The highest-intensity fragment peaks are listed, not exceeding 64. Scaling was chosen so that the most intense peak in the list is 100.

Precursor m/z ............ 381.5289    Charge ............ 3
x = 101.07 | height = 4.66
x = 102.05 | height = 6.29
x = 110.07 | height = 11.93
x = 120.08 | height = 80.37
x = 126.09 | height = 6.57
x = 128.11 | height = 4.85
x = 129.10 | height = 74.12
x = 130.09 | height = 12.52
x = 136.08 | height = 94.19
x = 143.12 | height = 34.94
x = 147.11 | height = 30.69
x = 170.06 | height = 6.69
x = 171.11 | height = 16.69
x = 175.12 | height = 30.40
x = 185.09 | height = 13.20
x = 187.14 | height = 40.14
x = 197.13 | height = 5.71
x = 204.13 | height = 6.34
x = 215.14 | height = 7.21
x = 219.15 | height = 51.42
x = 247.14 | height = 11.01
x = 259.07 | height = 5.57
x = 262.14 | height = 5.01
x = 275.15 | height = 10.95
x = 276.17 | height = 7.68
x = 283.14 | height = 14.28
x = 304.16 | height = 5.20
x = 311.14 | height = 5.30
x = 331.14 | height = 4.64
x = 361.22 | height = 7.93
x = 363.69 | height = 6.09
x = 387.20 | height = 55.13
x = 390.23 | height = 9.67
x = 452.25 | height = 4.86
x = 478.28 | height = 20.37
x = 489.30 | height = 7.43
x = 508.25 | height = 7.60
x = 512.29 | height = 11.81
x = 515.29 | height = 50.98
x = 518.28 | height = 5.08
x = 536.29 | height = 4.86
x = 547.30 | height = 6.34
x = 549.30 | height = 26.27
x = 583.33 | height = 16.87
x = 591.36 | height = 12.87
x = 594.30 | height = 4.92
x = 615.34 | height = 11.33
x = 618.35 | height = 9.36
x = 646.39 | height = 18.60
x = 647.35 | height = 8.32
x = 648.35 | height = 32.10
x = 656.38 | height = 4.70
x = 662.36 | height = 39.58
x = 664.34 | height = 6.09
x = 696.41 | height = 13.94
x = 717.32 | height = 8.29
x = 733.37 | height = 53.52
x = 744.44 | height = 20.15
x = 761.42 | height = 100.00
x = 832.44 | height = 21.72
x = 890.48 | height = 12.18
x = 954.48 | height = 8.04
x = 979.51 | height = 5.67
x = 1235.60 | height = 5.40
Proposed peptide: YFVDEVKDK - confident, 99%
Modified residues: none
Formula: C53H79N11O17
Monoisotopic mass: 1141.5655 Da
Matched intensity: 35%
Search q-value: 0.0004
Precursor neutral mass: 1141.565 Da
Stretches of unproven order: none
Peak assignments: 102.05: Imm-E; 120.08: Imm-F; 129.10: y1-H2O; 130.09: y1-NH3; 136.08: Imm-Y; 147.11: y1; 262.14: y2; 283.14: a2; 311.14: b2; 390.23: y3; 489.30: y4; 618.35: y5; 733.37: y6; 832.44: y7; 979.51: y8

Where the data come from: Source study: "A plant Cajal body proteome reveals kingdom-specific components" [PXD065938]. Derived from Nicotiana benthamiana. Sample details: material: leaf nuclear fractions and isolated Cajal bodies; extract: fluorescence-activated sorted nuclei and particles, crosslink reversed; method: label-free, Orbitrap Exploris 480, top20 HCD; pooled peak list. Proteins were proteolysed with trypsin. Processing: isotope clusters collapsed and converted to charge 1; other peaks left as measured.